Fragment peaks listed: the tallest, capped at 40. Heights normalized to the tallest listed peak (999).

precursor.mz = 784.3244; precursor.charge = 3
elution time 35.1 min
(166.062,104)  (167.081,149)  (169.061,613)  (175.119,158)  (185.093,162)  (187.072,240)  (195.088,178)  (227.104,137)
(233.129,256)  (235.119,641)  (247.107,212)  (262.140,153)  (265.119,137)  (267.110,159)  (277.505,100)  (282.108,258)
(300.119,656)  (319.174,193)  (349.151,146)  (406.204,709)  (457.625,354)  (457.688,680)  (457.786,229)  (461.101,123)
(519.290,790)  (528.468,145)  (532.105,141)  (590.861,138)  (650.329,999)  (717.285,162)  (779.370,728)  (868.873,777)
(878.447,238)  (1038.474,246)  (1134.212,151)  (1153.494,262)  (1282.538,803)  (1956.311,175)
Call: EGEPSDPYGHEDC[Carbamidomethyl]VEMLSSGR
Conf.: confident
Other candidates: none
Elemental formula: C95H143N27O39S2 | Calculated mass: 2349.9478 Da | Intensity explained: 68% | Protein match: Collectin-10 (COLEC10, Q9Y6Z7) | Residues: 236-256 | Protein's organism: Homo sapiens | Precursor neutral mass: 2349.951 Da | Residues the ladder does not order: E1-G2, E3-D6, P7-H10, S19-G20
Fragment matches:
(166.062,104) [?]  (167.081,149) [internal-PS-H2O]  (169.061,613) [b_2-H2O]  (175.119,158) [y_1]  (185.093,162) [internal-PS]  (187.072,240) [b_2]  (195.088,178) [internal-GH]  (227.104,137) [internal-EP]
(233.129,256) [?]  (235.119,641) [?]  (247.107,212) [?]  (262.140,153) [?]  (265.119,137) [?]  (267.110,159) [internal-HE]  (277.505,100) [?]  (282.108,258) [internal-PSD-H2O]
(300.119,656) [internal-PSD]  (319.174,193) [y_3]  (349.151,146) [?]  (406.204,709) [y_4]  (457.625,354) [?]  (457.688,680) [?]  (457.786,229) [?]  (461.101,123) [?]
(519.290,790) [y_5]  (528.468,145) [?]  (532.105,141) [?]  (590.861,138) [?]  (650.329,999) [y_6]  (717.285,162) [?]  (779.370,728) [y_7]  (868.873,777) [y_15++]
(878.447,238) [y_8]  (1038.474,246) [y_9]  (1134.212,151) [?]  (1153.494,262) [y_10]  (1282.538,803) [y_11]  (1956.311,175) [?]

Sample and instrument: The sample was taken from Homo sapiens. Sample conditions: health: Merkel cell carcinoma; material: extracellular vesicles (exosomes) from cell culture; strain: MKL1. Ions fragmented via HCD.